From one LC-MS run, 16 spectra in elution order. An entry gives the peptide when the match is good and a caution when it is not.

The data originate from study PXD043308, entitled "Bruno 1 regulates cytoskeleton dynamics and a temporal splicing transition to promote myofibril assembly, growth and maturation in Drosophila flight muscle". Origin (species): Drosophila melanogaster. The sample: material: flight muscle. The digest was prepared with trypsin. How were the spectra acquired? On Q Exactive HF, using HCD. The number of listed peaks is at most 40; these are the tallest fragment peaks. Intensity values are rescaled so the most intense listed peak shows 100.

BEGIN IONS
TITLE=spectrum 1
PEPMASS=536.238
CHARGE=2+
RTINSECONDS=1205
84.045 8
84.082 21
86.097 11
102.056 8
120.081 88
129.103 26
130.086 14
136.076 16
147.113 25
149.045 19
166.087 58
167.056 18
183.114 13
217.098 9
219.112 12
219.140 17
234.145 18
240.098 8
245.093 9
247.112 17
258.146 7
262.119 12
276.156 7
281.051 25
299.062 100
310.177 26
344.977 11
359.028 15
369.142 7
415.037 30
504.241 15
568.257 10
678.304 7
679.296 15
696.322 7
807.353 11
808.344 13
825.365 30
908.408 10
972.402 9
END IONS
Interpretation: VM[+15.9949]EQEEYK
P(correct): 99%
Other possibilities: -
Monoisotopic mass: 1070.4590 Da
Observed mass: 1070.461 Da
Marked peaks: 825.365 is y6, 310.177 is y2, 129.103 is y1-H2O, 147.113 is y1, 84.082 is immonium K-NH3, 247.112 is b2, 136.076 is immonium Y, 679.296 is y5-NH3, 504.241 is prec-CH4SO 2+, 130.086 is y1-NH3, 808.344 is y6-NH3, 183.114 is b2-CH4SO, 807.353 is y6-H2O, 908.408 is y7-CH4SO, 972.402 is y7, 84.045 is immonium E-H2O, 102.056 is immonium E, 696.322 is y5

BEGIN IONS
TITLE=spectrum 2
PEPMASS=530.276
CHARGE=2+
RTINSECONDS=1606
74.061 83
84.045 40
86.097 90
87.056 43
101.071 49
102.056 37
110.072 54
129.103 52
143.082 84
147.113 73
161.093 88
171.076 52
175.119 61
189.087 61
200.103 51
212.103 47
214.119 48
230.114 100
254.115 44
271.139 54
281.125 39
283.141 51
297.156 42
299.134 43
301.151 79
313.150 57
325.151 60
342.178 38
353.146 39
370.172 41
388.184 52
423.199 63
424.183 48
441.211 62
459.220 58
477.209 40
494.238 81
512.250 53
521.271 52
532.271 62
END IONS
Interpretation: ENVK[+57.0215]DLER
P(correct): 25%
Other possibilities: -
Observed mass: 1058.537 Da
Marked peaks: 86.097 is immonium L/I, 532.271 is y4, 175.119 is y1, 325.151 is b3-H2O, 313.150 is b5-H2O 2+, 521.271 is prec-H2O 2+, 87.056 is immonium N, 84.045 is immonium E-H2O, 102.056 is a1

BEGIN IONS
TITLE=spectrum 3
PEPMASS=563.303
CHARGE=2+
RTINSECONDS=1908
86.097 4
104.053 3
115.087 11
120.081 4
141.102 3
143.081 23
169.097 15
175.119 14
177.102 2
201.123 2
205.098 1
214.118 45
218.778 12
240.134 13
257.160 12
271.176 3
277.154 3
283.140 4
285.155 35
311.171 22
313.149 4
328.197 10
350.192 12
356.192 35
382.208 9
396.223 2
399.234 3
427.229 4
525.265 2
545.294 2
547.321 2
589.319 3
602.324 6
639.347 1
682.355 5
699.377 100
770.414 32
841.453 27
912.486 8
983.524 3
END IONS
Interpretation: AAAAAAPGGAIER
P(correct): 99%
Other possibilities: -
Monoisotopic mass: 1124.5938 Da
Observed mass: 1124.591 Da
Marked peaks: 699.377 is y7, 214.118 is b3, 285.155 is b4, 356.192 is b5, 770.414 is y8, 841.453 is y9, 143.081 is b2, 311.171 is int AAAP, 169.097 is int AP, 175.119 is y1, 240.134 is int AAP, 257.160 is a4, 350.192 is y7 2+, 115.087 is a2, 328.197 is a5, 912.486 is y10, 602.324 is y6, 682.355 is y7-NH3, 427.229 is b6, 86.097 is immonium L/I, 283.140 is int APGG, 399.234 is y3-H2O, 141.102 is int AP-CO, 983.524 is y11, 525.265 is int PGGAIE, 396.223 is int PGGAI

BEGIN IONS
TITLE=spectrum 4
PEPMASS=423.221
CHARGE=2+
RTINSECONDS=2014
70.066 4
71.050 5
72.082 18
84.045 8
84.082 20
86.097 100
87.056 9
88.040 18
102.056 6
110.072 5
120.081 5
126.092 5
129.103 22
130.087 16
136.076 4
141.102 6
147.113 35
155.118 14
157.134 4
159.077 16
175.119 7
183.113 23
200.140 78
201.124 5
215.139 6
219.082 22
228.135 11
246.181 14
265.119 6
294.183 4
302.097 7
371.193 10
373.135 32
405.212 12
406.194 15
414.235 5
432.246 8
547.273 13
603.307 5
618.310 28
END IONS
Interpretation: NLADE[+57.0215]VK
P(correct): 75%
Other possibilities: -
Observed mass: 844.427 Da
Marked peaks: 86.097 is immonium L/I, 200.140 is a2, 147.113 is y1, 373.135 is int ADE[+57.0215], 618.310 is y5, 129.103 is y1-H2O, 84.082 is immonium K-NH3, 72.082 is immonium V, 88.040 is immonium D, 130.087 is y1-NH3, 246.181 is y2, 547.273 is y4, 228.135 is b2, 87.056 is a1, 432.246 is y3, 302.097 is int DE[+57.0215], 414.235 is y3-H2O

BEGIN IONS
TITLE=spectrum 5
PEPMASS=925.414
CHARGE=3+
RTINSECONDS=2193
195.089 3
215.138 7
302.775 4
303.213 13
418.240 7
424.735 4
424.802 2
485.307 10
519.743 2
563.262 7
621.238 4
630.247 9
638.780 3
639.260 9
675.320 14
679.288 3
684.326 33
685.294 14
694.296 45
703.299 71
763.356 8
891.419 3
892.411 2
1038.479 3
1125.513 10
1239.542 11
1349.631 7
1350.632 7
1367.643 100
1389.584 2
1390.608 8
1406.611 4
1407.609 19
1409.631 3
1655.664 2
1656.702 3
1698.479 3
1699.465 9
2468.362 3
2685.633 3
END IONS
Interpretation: not identified
Observed mass: 2773.220 Da

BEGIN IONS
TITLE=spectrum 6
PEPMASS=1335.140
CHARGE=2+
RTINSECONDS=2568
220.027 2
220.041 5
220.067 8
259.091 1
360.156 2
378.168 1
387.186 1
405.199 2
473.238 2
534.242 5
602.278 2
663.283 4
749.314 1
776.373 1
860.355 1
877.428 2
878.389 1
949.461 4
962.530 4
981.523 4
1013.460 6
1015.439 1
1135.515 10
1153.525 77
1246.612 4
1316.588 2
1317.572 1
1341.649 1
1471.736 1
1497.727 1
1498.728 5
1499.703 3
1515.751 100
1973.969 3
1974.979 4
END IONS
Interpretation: no peptide assigned
Observed mass: 2668.265 Da

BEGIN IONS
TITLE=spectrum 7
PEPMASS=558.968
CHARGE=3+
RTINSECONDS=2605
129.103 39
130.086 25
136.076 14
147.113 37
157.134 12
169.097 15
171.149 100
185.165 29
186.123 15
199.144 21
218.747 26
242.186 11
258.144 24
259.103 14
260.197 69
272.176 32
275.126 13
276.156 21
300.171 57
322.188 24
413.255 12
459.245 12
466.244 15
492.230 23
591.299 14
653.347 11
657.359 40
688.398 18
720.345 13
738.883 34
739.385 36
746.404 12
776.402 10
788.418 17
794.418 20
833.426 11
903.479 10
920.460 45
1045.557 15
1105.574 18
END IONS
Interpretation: VVGNSLK[+57.0215]SLEVSEEK
P(correct): 90%
Other possibilities: -
Monoisotopic mass: 1673.8836 Da
Observed mass: 1673.882 Da
Marked peaks: 171.149 is a2, 920.460 is y8, 129.103 is y1-H2O, 147.113 is y1, 739.385 is y13 2+ isotope, 738.883 is y13 2+, 130.086 is y1-NH3, 258.144 is y2-H2O, 492.230 is y4, 199.144 is b2, 276.156 is y2, 1105.574 is y9, 788.418 is y14 2+, 591.299 is y5, 259.103 is int GNS, 720.345 is y6, 833.426 is y7, 653.347 is y11 2+

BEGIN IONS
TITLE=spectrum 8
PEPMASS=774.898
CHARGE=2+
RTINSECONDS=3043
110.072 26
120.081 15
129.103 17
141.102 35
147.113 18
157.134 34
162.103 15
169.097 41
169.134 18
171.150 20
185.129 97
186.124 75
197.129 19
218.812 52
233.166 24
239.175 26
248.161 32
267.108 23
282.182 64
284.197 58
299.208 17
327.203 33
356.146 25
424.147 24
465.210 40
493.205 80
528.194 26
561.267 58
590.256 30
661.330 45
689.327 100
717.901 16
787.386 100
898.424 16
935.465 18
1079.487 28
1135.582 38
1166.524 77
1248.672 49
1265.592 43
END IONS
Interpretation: IAVVSYEPE[+57.0215]DEIK
P(correct): 30%
Other possibilities: IAVVSYEPEDE[+57.0215]IK (30%); IAVVSYEPED[+57.0215]EIK (10%)
Observed mass: 1547.781 Da
Marked peaks (first sequence): 787.386 is y6, 185.129 is b2, 1166.524 is y9, 284.197 is b3, 1265.592 is y10, 157.134 is a2, 1079.487 is y8, 528.194 is int EPE[+57.0215]D, 147.113 is y1, 129.103 is y1-H2O, 898.424 is y7-H2O

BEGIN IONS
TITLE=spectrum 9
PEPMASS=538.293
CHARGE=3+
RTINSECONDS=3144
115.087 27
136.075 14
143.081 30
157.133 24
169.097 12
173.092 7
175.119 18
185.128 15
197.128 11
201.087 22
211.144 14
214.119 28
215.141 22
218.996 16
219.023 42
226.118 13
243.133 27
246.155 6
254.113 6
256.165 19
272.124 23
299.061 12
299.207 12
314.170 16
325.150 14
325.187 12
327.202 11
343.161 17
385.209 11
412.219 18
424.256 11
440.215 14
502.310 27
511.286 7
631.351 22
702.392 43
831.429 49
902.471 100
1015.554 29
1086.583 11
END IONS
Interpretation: AALEAAAIAEAEAK[+57.0215]AR
P(correct): 75%
Other possibilities: -
Observed mass: 1611.857 Da
Marked peaks: 902.471 is y8, 831.429 is y7, 702.392 is y6, 143.081 is b2, 1015.554 is y9, 214.119 is int AAA, 502.310 is y4, 115.087 is a2, 243.133 is int LE, 157.133 is int AL-CO, 272.124 is int EAA, 201.087 is int EA, 631.351 is y5, 215.141 is int LE-CO, 256.165 is b3, 175.119 is y1, 343.161 is int EAAA, 314.170 is int ALE, 185.128 is int AL, 327.202 is int AAAI, 385.209 is b4, 1086.583 is y10, 173.092 is int EA-CO, 254.113 is int EAA-H2O, 246.155 is y2

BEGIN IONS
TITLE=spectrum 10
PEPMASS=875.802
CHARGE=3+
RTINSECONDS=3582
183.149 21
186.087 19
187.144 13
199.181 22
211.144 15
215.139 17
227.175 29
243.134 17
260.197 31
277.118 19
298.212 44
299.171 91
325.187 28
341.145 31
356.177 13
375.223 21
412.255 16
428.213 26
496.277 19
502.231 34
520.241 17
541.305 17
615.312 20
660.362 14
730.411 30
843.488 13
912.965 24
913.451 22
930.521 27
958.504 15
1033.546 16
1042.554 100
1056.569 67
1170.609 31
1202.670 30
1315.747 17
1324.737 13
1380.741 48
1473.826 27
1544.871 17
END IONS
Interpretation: LGQLEPAGDAGAAGTISK[+58.0055]SIGGGAIDIK
P(correct): 30%
Other possibilities: -
Observed mass: 2624.384 Da
Marked peaks: 299.171 is b3, 341.145 is int PAGD, 260.197 is y2, 730.411 is y8, 930.521 is y10, 428.213 is int GQLE, 375.223 is y3, 186.087 is int GGA, 412.255 is b4, 843.488 is y9

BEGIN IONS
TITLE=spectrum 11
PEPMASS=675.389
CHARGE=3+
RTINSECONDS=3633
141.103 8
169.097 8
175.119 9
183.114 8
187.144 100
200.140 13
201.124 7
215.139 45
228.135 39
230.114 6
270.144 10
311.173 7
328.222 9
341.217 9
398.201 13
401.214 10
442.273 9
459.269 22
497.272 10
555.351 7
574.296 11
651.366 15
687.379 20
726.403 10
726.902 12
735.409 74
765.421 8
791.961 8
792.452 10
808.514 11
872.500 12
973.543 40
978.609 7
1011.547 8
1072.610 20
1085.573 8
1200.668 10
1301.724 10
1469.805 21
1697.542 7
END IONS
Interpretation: TLLNIPATQVTK[+57.0215]LDNGLR
P(correct): 90%
Other possibilities: -
Monoisotopic mass: 2023.1426 Da
Observed mass: 2023.145 Da
Marked peaks: 187.144 is a2, 735.409 is y13 2+, 215.139 is b2, 973.543 is y8, 228.135 is int LN, 459.269 is y4, 1469.805 is y13, 1072.610 is y9, 687.379 is y6, 651.366 is y11 2+, 200.140 is int LN-CO, 398.201 is int PATQ, 726.902 is y13-NH3 2+, 872.500 is y7, 574.296 is y5, 1200.668 is y10, 726.403 is y13-H2O 2+, 1301.724 is y11, 270.144 is int PAT, 497.272 is int PATQV, 442.273 is b4, 328.222 is b3, 341.217 is int LLN, 175.119 is y1, 791.961 is y14 2+, 183.114 is int VT-H2O, 169.097 is int PA, 141.103 is int PA-CO, 555.351 is b5, 201.124 is int VT, 230.114 is int TQ

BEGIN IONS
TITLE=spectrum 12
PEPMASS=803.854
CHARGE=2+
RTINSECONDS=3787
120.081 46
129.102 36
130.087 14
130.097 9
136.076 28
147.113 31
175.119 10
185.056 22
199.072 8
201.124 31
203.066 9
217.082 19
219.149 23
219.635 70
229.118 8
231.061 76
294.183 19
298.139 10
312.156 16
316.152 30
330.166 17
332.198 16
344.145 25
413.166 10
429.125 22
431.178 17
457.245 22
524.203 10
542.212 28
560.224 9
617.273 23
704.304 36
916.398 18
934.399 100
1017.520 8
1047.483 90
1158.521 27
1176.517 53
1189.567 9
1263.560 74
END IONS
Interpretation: N[+0.9840]DLSEIETSC[+57.0215]YFK
P(correct): 98%
Other possibilities: -
Monoisotopic mass: 1605.6869 Da
Observed mass: 1605.693 Da
Marked peaks: 934.399 is y7, 1047.483 is y8, 231.061 is b2, 1263.560 is y10, 1176.517 is y9, 120.081 is immonium F, 704.304 is y5, 129.102 is y1-H2O, 201.124 is int LS, 147.113 is y1, 316.152 is a3, 136.076 is immonium Y, 542.212 is b5-H2O, 1158.521 is y9-H2O, 344.145 is b3, 617.273 is y4, 457.245 is y3, 294.183 is y2, 217.082 is int SE, 916.398 is y7-H2O, 330.166 is int LSE, 431.178 is b4, 312.156 is int LSE-H2O, 130.087 is y1-NH3, 413.166 is b4-H2O, 560.224 is b5, 203.066 is a2, 229.118 is int DL, 199.072 is int SE-H2O

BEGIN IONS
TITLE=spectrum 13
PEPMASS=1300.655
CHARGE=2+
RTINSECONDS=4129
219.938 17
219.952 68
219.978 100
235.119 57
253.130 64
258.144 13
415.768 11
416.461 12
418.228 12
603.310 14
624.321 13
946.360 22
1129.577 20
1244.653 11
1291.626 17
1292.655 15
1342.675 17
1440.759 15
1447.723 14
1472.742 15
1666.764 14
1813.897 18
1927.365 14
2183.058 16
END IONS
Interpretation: LSTEVEDLQLEVDRAN[+0.9840]AIANAAEK
P(correct): 55%
Other possibilities: -
Observed mass: 2599.295 Da
Marked peaks: 1129.577 is y11, 1813.897 is b16, 1291.626 is prec-H2O 2+, 2183.058 is b20, 1472.742 is y14, 603.310 is y6, 258.144 is y2-H2O, 418.228 is y4

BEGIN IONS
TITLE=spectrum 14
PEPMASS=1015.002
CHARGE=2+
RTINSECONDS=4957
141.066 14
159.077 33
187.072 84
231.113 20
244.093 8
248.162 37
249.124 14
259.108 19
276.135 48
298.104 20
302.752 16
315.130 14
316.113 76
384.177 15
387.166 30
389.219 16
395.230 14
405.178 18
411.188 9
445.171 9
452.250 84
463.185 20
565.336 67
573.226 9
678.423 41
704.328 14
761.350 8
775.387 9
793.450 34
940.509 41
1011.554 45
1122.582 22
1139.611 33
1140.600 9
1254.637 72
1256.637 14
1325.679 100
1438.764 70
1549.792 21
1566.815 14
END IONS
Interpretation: GEEFQLADQAFDILGFTK
P(correct): 99%
Other possibilities: -
Monoisotopic mass: 2027.9840 Da
Observed mass: 2027.989 Da
Marked peaks: 1325.679 is y12, 187.072 is b2, 452.250 is y4, 316.113 is b3, 1254.637 is y11, 1438.764 is y13, 565.336 is y5, 276.135 is int FQ, 1011.554 is y9, 940.509 is y8, 678.423 is y6, 248.162 is y2, 793.450 is y7, 159.077 is a2, 1139.611 is y10, 387.166 is int EFQ-H2O, 1122.582 is y10-NH3, 1549.792 is y14-NH3, 463.185 is b4, 298.104 is b3-H2O, 231.113 is int FT-H2O, 405.178 is int EFQ, 389.219 is int FQL, 315.130 is int ADQ, 704.328 is b6, 1566.815 is y14, 395.230 is y3, 249.124 is int FT, 573.226 is b5-H2O, 445.171 is b4-H2O, 244.093 is int DQ

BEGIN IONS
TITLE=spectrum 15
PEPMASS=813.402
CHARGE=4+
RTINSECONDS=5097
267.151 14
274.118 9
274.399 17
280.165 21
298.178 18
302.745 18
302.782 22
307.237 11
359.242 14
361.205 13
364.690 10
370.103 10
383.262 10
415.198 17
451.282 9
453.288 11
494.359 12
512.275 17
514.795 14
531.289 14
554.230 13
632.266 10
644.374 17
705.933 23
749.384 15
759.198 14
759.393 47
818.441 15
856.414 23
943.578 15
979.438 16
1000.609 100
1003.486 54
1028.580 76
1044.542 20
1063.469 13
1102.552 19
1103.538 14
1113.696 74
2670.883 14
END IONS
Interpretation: REVENVEFVFEVMGSPGEGIDAVDLGDALR via the M+1 peak
P(correct): 90%
Other possibilities: -
Monoisotopic mass: 3248.5660 Da
Observed mass: 3249.579 Da (M+1 peak)
Marked peaks: 1003.486 is b8, 759.393 is y7, 856.414 is b7, 1044.542 is y10, 1102.552 is b9, 644.374 is y6, 749.384 is y15 2+, 359.242 is y3, 1103.538 is b20 2+, 531.289 is y5

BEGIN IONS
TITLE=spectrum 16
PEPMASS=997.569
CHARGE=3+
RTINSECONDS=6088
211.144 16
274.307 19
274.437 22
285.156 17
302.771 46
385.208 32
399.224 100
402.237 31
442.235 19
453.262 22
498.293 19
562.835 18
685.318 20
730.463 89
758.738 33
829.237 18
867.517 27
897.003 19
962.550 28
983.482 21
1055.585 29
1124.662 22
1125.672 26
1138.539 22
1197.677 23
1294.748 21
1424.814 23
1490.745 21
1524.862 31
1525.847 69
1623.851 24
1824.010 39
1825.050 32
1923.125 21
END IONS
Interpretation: AIVDVVGVQWVSLVTEN[+0.9840]LLSHPFVVLR
P(correct): 85%
Other possibilities: -
Monoisotopic mass: 2989.6641 Da
Observed mass: 2989.685 Da
Marked peaks: 399.224 is b4, 730.463 is y6, 1525.847 is y13, 1825.050 is y16, 1055.585 is y18 2+, 962.550 is y17 2+, 867.517 is y7, 1197.677 is y21 2+, 1424.814 is y12, 498.293 is b5, 285.156 is int GVQ